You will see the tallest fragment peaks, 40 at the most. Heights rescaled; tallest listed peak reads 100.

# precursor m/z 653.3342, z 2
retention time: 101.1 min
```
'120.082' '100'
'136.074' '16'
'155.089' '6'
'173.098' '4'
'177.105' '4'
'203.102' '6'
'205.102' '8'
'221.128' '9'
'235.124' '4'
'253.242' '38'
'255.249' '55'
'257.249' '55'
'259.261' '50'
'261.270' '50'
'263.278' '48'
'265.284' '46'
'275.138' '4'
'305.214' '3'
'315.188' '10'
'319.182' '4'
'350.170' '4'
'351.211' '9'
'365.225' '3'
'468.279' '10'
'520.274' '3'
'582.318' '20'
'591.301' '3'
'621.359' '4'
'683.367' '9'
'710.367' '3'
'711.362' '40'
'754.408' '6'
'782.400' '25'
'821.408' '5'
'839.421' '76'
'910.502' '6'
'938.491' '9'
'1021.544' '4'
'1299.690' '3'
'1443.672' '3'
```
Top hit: (tmtpro)-YNEAGVTFT, probability 0.99
Mods: a TMTpro tag on the N-terminus
Formula: C53[13C]7H89N11[15N]2O19
Monoisotopic mass: 1304.6573 Da
Precursor error: -2.7 ppm
Matched intensity: 42%
Backbone bonds with an ion: 6 of 8
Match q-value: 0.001
Protein: Glutamate dehydrogenase 1, mitochondrial (Glud1, A0A8C2MML4)
Position in protein: 550-558
Taxon: Cricetulus griseus
Neutral mass: 1304.654 Da
Cleavage: one end was not made by the enzyme
Matched peaks: 120.082 (immonium F) | 136.074 (immonium Y) | 305.214 (tag ion) | 350.170 (y3-H2O) | 468.279 (b1) | 582.318 (b2) | 683.367 (a3) | 711.362 (b3) | 754.408 (a4) | 782.400 (b4) | 821.408 (b5-H2O) | 839.421 (b5) | 938.491 (b6)

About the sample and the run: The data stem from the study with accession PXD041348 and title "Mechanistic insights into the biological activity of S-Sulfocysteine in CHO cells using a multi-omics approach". The biological material was derived from Cricetulus griseus. Experimental condition: run type: fraction series; strain: CHO-K1 GS; material: cells; extract: tryptic peptides, high pH reversed-phase fraction; fraction: fraction 2. Proteolysis was carried out with trypsin. What were the spectra measured on? timsTOF Pro.